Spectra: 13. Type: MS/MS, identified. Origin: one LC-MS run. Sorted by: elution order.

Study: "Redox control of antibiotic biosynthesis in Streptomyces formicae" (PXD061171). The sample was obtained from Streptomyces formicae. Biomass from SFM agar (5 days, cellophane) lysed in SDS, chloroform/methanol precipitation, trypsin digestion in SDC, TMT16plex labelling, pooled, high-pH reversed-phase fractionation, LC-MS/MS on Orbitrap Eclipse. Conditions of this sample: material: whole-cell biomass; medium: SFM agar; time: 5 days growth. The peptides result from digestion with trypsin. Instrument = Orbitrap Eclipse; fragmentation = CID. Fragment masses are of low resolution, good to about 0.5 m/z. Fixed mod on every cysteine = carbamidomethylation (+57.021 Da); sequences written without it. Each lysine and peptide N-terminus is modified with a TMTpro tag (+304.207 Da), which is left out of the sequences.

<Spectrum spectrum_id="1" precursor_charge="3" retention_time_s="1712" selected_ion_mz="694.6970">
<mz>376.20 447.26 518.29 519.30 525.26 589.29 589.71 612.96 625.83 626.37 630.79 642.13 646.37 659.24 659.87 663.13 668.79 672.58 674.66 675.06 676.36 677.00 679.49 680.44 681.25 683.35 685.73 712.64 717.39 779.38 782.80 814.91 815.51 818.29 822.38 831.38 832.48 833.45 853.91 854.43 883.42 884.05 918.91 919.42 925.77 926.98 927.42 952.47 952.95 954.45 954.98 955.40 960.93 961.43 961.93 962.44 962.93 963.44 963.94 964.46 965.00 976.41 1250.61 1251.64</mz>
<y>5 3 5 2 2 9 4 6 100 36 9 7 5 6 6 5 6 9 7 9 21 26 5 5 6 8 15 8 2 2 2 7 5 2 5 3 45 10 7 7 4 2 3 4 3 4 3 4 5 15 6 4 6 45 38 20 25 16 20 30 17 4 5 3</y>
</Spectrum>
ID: AAAAGADGGTGREPAAHAAR, very high
Assigned peaks: 376.20 b1, 447.26 b2, 525.26 y5, 589.29 b4, 625.83 y13++, 630.79 b12++, 646.37 b5, 676.36 y7-NH3, 683.35 y14++, 717.39 b6, 814.91 b16++, 822.38 y8, 832.48 b7, 833.45 b7 M+1, 853.91 y19++, 883.42 b17++, 954.45 b19++, 961.43 y9-NH3, 1250.61 y13, 1251.64 y13 M+1

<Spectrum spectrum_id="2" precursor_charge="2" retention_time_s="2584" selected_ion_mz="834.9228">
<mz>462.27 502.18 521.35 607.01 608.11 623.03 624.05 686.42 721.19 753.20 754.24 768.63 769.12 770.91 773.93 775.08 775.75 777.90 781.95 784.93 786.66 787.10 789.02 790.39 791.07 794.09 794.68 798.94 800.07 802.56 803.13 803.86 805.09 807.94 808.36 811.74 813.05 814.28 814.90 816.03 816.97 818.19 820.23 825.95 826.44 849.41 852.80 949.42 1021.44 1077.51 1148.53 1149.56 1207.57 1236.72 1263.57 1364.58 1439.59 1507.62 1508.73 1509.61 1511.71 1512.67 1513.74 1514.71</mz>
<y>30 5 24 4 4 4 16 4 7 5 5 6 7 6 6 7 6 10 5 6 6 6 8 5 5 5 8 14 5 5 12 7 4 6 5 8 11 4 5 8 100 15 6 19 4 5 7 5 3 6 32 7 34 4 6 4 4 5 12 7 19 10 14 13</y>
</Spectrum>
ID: TDAQETAADSSLR, very high
Assigned peaks: 462.27 y4, 521.35 b2, 825.95 parent-H2O++, 849.41 b5, 949.42 y9, 1021.44 b7, 1077.51 y10, 1148.53 y11, 1149.56 y11 M+1, 1207.57 b9, 1263.57 y12, 1364.58 b11-NH3

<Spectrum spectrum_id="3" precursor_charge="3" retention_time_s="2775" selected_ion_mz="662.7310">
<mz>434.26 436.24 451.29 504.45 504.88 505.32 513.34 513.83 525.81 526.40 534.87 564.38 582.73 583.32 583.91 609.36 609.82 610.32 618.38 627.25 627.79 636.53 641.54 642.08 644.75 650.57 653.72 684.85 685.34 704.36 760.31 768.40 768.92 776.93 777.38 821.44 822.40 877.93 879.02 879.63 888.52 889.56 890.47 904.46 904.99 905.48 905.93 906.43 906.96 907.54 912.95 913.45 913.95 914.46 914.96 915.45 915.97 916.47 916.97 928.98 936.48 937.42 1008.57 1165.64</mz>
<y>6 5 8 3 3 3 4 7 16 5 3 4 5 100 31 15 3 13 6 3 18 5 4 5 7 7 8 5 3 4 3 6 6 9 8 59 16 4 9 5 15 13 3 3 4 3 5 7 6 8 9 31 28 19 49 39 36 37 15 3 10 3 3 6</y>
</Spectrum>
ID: EAIKDGNAQK, very high
Assigned peaks: 451.29 y1, 525.81 b4++, 583.32 b5++, 618.38 b3, 684.85 y7++, 704.36 b8++, 776.93 y9++, 821.44 y5, 822.40 y5 M+1, 936.48 y6, 937.42 y6 M+1, 1165.64 b5

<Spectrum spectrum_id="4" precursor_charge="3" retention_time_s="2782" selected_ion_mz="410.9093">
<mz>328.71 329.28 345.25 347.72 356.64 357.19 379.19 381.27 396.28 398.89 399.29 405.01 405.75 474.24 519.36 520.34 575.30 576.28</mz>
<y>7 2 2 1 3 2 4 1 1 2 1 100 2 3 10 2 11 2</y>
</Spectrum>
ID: TLHTELGR, very high
Assigned peaks: 328.71 b3++, 345.25 y3, 356.64 y6++, 379.19 b4++, 405.01 parent-H2O+++, 474.24 y4, 519.36 b2, 520.34 b2 M+1, 575.30 y5, 576.28 y5 M+1

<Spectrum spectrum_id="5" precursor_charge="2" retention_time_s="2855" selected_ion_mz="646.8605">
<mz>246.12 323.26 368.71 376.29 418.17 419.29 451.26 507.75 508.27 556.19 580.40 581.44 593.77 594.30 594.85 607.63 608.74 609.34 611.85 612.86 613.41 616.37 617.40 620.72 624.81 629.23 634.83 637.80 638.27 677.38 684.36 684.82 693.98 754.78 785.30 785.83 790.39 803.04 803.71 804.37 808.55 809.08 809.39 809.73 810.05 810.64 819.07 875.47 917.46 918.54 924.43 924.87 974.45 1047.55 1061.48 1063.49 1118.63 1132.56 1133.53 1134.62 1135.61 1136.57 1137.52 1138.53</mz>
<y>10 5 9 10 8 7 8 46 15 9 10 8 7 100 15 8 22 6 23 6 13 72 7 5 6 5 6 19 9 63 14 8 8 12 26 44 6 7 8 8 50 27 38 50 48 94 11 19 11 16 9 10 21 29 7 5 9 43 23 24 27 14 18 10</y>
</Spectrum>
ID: ASVDLQEAR, high
Assigned peaks: 246.12 y2, 376.29 b1, 616.37 y5, 617.40 y5 M+1, 637.80 parent-H2O++, 677.38 b4, 790.39 b5, 917.46 y8, 918.54 b6, 1047.55 b7, 1118.63 b8

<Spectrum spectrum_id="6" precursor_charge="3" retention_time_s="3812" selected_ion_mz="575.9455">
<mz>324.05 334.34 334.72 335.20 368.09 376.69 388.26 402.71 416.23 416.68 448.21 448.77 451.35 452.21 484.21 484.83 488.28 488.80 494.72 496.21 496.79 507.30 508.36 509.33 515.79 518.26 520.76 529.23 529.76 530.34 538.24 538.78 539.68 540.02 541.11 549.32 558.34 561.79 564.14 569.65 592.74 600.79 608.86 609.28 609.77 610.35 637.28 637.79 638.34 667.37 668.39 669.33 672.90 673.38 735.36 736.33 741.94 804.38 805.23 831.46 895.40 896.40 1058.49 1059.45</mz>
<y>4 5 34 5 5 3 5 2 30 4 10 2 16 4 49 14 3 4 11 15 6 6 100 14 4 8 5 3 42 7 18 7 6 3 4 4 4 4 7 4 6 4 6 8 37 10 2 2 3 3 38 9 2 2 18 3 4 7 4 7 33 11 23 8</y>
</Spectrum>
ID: DWECYCGK, very high
Assigned peaks: 334.72 y3++, 416.23 y4++, 448.21 b4++, 451.35 y1, 452.21 y1 M+1, 496.21 y5++, 508.36 y2, 509.33 y2 M+1, 529.76 b5++, 609.77 b6++, 638.34 b7++, 668.39 y3, 669.33 y3 M+1, 735.36 b3, 736.33 b3 M+1, 831.46 y4, 895.40 b4, 896.40 b4 M+1, 1058.49 b5, 1059.45 b5 M+1

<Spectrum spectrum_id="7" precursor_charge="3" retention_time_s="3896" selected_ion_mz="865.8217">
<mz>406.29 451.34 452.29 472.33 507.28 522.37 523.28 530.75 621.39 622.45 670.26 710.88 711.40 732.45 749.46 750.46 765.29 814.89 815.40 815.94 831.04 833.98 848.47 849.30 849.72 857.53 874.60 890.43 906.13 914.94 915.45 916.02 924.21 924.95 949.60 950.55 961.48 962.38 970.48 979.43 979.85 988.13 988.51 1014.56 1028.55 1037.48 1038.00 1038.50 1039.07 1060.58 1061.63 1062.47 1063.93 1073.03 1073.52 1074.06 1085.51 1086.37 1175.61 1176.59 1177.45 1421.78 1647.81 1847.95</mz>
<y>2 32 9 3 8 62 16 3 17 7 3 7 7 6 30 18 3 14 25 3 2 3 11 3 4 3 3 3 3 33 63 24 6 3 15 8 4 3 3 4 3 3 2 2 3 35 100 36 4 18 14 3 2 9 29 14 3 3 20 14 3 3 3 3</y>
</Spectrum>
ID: TTPGAGTAVDPSSTVTVQVAK, very high
Assigned peaks: 406.29 b1, 451.34 y1, 452.29 y1 M+1, 507.28 b2, 522.37 y2, 523.28 y2 M+1, 621.39 y3, 622.45 y3 M+1, 710.88 y11++, 732.45 b5, 749.46 y4, 750.46 y4 M+1, 814.89 b15-H2O++, 848.47 y5, 849.30 y5 M+1, 874.60 b16++, 890.43 b7, 915.45 b17-H2O++, 949.60 y6, 950.55 y6 M+1, 961.48 b8, 962.38 b8 M+1, 1028.55 b19-H2O++, 1038.00 b19++, 1060.58 b9, 1061.63 b9 M+1, 1073.52 b20++, 1175.61 b10, 1176.59 b10 M+1

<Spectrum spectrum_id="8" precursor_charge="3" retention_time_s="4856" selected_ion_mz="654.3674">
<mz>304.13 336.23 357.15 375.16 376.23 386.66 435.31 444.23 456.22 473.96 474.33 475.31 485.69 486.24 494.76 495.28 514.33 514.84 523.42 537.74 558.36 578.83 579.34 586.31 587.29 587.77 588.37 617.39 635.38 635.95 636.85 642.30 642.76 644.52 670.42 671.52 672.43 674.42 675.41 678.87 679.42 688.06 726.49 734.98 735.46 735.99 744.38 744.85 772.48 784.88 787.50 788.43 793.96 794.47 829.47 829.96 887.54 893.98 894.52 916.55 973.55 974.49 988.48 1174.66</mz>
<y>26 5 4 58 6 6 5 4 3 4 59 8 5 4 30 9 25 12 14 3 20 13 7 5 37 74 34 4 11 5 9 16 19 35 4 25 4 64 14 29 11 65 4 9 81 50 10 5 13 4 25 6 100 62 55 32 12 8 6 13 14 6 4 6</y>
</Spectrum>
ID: GPVLTDTGELSLVAER, very high
Assigned peaks: 304.13 y2, 357.15 y3-H2O, 375.16 y3, 376.23 y3 M+1, 456.22 y4-H2O, 474.33 y4, 475.31 y4 M+1, 494.76 b7++, 514.33 b8-H2O++, 523.42 b8++, 537.74 y10++, 558.36 b3, 578.83 b9-H2O++, 586.31 y11-H2O++, 587.29 y5, 587.77 b9++, 635.38 b10-H2O++, 636.85 y12-H2O++, 644.52 b10++, 671.52 b4, 672.43 b4 M+1, 674.42 y6, 675.41 y6 M+1, 678.87 b11-H2O++, 688.06 b11++, 735.46 b12-H2O++, 744.38 b12++, 772.48 b5, 787.50 y7, 788.43 y7 M+1, 793.96 b13++, 829.47 b14++, 887.54 b6, 893.98 b15++, 916.55 y8, 973.55 y9, 974.49 y9 M+1, 988.48 b7, 1174.66 b9

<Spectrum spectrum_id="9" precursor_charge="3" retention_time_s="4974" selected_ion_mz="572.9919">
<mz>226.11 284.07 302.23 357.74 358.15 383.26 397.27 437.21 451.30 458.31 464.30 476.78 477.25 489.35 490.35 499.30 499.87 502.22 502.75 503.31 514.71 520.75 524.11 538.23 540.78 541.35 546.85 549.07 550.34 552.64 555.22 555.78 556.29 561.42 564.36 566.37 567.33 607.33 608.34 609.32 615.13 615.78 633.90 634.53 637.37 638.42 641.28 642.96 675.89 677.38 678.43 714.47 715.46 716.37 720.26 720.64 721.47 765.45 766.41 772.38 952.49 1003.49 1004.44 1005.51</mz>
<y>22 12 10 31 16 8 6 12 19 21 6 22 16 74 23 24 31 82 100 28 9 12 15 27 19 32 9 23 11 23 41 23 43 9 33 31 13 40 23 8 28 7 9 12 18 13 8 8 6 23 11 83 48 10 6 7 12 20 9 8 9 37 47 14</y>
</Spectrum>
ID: ALPQPGEIGIFDR, very high
Assigned peaks: 437.21 y3, 489.35 b2, 490.35 b2 M+1, 499.30 b7++, 502.75 y9++, 546.85 b8-H2O++, 550.34 y4, 556.29 b8++, 566.37 y10++, 607.33 y5, 615.13 y11++, 641.28 b10++, 714.47 b4 or b11++, 720.64 y6, 772.38 b12++, 1003.49 y9

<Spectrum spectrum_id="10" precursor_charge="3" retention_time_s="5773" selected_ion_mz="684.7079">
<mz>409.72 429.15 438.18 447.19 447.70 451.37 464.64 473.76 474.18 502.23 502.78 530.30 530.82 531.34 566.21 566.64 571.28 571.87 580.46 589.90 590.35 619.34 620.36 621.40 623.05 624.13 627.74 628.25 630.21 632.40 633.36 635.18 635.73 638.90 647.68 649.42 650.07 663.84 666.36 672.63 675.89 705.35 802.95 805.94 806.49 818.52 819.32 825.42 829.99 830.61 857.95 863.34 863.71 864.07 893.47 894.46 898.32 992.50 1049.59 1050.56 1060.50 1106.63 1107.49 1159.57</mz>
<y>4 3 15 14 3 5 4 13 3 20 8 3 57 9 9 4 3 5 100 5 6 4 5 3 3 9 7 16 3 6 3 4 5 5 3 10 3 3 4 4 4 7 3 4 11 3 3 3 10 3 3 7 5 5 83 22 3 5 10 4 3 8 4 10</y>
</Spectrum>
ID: EAAELGAGGVPFFVLDR, very high
Assigned peaks: 447.19 y7++, 473.76 b7++, 502.23 y4 or b8++, 530.82 b9++, 580.46 b10++, 649.42 y5, 705.35 b4, 818.52 b5, 825.42 b14++, 893.47 y7, 894.46 y7 M+1, 992.50 y8, 1049.59 y9, 1050.56 y9 M+1, 1060.50 b9, 1106.63 y10, 1107.49 y10 M+1, 1159.57 b10

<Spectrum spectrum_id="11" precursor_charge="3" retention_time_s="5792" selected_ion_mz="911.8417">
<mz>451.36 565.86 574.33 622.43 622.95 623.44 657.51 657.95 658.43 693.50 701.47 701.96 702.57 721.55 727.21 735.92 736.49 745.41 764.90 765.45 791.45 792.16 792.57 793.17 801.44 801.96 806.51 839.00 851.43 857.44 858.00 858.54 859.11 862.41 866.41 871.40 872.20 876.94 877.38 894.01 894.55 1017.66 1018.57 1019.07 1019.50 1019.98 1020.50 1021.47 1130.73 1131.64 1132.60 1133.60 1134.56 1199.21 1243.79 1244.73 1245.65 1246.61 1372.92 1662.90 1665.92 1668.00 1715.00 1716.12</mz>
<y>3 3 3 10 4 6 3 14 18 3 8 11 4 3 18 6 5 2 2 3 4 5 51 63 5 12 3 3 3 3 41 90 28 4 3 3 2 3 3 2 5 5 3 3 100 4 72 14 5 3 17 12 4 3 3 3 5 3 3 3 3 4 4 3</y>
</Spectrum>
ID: IVQGDTVILASSLIPGNENAVYR, high
Assigned peaks: 622.43 y5, 657.95 y12-H2O++ or b10++, 701.47 b11++ or y13-H2O++, 735.92 b12-H2O++, 792.57 b13-H2O++, 801.44 b13++, 858.00 b14++, 1017.66 b7, 1018.57 b7 M+1, 1019.50 y9, 1130.73 b8, 1131.64 b8 M+1, 1132.60 y10, 1133.60 y10 M+1, 1243.79 b9, 1245.65 y11, 1246.61 y11 M+1, 1715.00 b14, 1716.12 b14 M+1

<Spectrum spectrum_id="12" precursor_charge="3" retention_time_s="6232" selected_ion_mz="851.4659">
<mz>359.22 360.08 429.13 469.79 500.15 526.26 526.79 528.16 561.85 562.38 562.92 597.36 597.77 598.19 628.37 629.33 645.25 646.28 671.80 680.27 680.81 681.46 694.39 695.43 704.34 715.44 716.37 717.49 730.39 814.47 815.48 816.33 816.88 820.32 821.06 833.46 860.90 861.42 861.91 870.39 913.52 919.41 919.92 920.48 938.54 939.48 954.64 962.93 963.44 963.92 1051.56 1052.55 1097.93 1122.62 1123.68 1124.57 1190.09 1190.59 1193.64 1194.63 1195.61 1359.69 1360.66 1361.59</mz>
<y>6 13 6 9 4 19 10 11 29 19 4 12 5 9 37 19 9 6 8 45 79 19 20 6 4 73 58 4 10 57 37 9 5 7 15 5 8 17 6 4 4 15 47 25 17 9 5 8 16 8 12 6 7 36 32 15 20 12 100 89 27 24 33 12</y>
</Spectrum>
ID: FELPFLAAPM[Oxidation]DSVVSPATAIR, very high
Assigned peaks: 359.22 y3, 469.79 b5++, 526.26 b6++, 561.85 b7++, 597.36 b8++, 628.37 y6, 629.33 y6 M+1, 671.80 y13-NH3++ or y13-H2O++, 680.81 y13++, 694.39 b3, 695.43 b3 M+1, 715.44 y7, 814.47 y8, 815.48 y8 M+1, 820.32 b12++, 860.90 b13-H2O++, 913.52 y9, 919.92 b14++, 920.48 b5-H2O, 938.54 b5, 939.48 b5 M+1, 963.44 b15++, 1051.56 b6, 1052.55 b6 M+1, 1122.62 b7, 1123.68 b7 M+1, 1190.09 b20++, 1193.64 b8, 1194.63 b8 M+1, 1359.69 y13

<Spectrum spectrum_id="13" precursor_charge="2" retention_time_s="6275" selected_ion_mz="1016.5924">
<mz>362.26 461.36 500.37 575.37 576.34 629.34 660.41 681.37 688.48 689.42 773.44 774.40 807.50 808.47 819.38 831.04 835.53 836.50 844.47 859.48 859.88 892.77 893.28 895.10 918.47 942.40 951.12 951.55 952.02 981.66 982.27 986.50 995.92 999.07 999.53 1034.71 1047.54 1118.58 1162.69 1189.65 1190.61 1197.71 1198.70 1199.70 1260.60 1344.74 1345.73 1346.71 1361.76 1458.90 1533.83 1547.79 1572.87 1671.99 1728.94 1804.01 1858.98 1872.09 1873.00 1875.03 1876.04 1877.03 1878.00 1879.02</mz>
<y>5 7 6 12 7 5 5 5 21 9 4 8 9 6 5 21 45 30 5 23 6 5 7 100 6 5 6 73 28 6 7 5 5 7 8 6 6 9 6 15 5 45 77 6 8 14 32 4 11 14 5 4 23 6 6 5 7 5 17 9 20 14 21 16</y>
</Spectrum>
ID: GVNLFPTQIEEIVLR, high
Assigned peaks: 362.26 b1, 461.36 b2, 500.37 y4, 575.37 b3, 629.34 y5, 660.41 a4, 688.48 b4, 689.42 b4 M+1, 807.50 a5, 835.53 b5, 836.50 b5 M+1, 981.66 y8-H2O, 999.53 y8, 1197.71 y10, 1344.74 y11